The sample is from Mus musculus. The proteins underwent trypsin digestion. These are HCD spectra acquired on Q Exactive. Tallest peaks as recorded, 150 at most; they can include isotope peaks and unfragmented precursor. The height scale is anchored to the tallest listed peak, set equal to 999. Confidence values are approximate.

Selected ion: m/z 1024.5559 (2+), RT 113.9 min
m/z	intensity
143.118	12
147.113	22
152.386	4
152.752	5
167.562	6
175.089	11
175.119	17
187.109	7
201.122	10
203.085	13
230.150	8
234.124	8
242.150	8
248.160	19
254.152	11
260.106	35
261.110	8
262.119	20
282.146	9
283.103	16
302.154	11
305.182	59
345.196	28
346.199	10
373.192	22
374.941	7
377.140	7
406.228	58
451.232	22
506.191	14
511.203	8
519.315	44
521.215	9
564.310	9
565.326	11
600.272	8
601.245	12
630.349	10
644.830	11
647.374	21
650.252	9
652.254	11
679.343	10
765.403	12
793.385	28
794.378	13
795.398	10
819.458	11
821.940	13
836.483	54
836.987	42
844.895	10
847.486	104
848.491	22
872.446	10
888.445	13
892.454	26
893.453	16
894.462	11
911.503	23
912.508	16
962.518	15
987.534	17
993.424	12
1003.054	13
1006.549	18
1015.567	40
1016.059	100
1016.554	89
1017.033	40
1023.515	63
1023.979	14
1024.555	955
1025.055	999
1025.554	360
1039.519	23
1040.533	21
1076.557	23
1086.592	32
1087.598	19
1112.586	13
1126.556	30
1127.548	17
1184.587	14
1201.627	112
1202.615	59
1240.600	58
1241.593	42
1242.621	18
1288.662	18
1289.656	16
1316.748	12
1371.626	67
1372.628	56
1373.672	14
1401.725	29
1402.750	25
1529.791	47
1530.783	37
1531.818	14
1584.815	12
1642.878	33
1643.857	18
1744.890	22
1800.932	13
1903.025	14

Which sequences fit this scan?
NFDEILRVVDSLQLTGTK - 0.99

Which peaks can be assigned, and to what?
147.113: y1, 201.122: int. SL, 230.150: y2-H2O, 234.124: a2, 242.150: int. LQ, 248.160: y2, 262.119: b2, 305.182: y3, 377.140: b3, 406.228: y4, 506.191: b4, 519.315: y5, 630.349: y6-NH3, 644.830: b11++, 647.374: y6, 765.403: b13++, 821.940: b14++, 836.483: y15++, 836.987: y15++ isotope, 847.486: y8, 848.491: y8 isotope, 888.445: b7, 892.454: b16-NH3++, 962.518: y9, 987.534: b8, 1015.567: prec-H2O++, 1016.059: prec-NH3++, 1016.554: prec-NH3++ isotope, 1024.555: prec++, 1025.055: prec++ isotope, 1025.554: prec++ 2nd isotope, 1086.592: b9, 1087.598: b9 isotope, 1184.587: b10-NH3, 1201.627: b10, 1288.662: b11, 1289.656: b11 isotope, 1316.748: y12, 1401.725: b12, 1529.791: b13, 1530.783: b13 isotope, 1642.878: b14, 1800.932: b16

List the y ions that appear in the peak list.
y1, y2, y3, y4, y5, y6, y8, y9, y12 and y15.